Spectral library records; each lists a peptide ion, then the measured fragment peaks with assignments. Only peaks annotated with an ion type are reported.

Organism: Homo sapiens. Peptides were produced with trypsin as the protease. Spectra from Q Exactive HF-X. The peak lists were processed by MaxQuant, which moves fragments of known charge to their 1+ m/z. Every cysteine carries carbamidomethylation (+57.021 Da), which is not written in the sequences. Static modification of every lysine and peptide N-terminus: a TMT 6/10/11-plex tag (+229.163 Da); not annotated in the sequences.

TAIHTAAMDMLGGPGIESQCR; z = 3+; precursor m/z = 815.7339
104.05[0.02] "immonium M"
110.07[0.13] "immonium H"
155.08[0.04] "int GP"
173.09[0.02] "int TA"
175.12[0.06] "y1"
212.10[0.02] "int GGP"
230.17[0.12] "tag ion"
244.13[0.02] "int TAA"
247.07[0.02] "int MD"
268.17[0.02] "int PGI"
269.12[0.02] "int GGPG"
318.11[0.02] "int AMD"
318.12[0.03] "y2-NH3"
331.22[0.02] "b1"
335.15[0.02] "y2"
397.21[0.02] "int PGIE"
402.26[0.09] "b2"
463.21[0.02] "y3"
487.34[0.04] "a3"
515.34[0.29] "b3"
550.24[0.13] "y4"
624.40[0.05] "a4"
652.40[0.25] "b4"
679.28[0.10] "y5"
725.45[0.05] "a5"
735.44[0.27] "b5-H2O"
753.45[0.36] "b5"
792.37[0.03] "y6"
796.49[0.03] "a6"
806.47[0.26] "b6-H2O"
824.48[0.30] "b6"
849.39[0.07] "y7"
877.51[0.07] "b7-H2O"
895.52[0.45] "b7"
929.42[0.02] "y8-NH3"
946.44[0.18] "y8"
1003.46[0.10] "y9"
1026.56[0.04] "b8"
1043.46[0.03] "y10-NH3"
1060.49[0.39] "y10"
1123.58[0.17] "b9-H2O"
1141.59[1.00] "b9"
1173.57[0.13] "y11"
1244.63[0.02] "a10"
1272.63[0.06] "b10"
1304.61[0.07] "y12"
1419.64[0.06] "y13"
1550.68[0.03] "y14"
1621.72[0.02] "y15"
Est. probability: 0.99